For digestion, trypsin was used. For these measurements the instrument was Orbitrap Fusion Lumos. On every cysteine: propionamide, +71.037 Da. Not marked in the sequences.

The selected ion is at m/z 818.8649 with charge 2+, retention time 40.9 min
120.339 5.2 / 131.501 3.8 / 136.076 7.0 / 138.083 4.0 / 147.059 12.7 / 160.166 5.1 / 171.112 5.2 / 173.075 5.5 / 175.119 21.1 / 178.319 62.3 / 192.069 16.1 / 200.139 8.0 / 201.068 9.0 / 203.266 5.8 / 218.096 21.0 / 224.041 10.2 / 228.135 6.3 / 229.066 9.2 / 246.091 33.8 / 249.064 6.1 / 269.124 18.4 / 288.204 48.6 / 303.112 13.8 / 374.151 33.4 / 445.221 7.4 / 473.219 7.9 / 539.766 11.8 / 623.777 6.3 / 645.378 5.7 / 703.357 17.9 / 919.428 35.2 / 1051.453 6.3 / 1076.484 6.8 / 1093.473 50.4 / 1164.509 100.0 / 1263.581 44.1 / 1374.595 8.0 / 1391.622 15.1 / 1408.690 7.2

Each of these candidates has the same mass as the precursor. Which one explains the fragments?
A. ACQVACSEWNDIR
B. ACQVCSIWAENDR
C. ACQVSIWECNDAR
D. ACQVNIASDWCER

A; ACQVACSEWNDIR.

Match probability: 0.99
What each peak is:
171.11 → internal VA
175.12 → y1
200.14 → internal QV-CO
218.10 → a2
228.14 → internal QV
246.09 → b2
288.20 → y2
303.11 → internal CQ
374.15 → b3
445.22 → a4
473.22 → b4
623.78 → y10-NH3^2+
703.36 → y5
919.43 → y7
1093.47 → y8
1164.51 → y9
1263.58 → y10